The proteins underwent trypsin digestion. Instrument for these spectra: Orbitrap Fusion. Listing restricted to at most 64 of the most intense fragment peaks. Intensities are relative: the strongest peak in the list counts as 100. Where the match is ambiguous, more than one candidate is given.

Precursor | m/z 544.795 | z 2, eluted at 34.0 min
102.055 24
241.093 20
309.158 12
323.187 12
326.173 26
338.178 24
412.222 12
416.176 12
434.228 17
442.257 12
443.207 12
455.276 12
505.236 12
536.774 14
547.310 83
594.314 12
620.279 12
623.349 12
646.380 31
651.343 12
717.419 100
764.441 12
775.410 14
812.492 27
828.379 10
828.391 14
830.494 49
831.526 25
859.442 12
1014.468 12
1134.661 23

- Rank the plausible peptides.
  EEIAVLSAEK
Certainty: 99%

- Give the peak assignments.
  434.228 y4, 547.310 y5, 646.380 y6, 717.419 y7, 830.494 y8, 443.207 b4, 812.492 y8-18, 102.055 a1

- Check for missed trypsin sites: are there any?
  The peptide contains none.

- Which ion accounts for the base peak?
  It is y7 at m/z 717.419: the last 7 residues (AVLSAEK), charge 1+.

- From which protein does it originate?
  Mitochondria-eating protein (CK820_G0003170, A0A803KL28, Pan troglodytes), residues 238 to 247; number of other genes with the same peptide: 2.

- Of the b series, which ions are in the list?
  b4.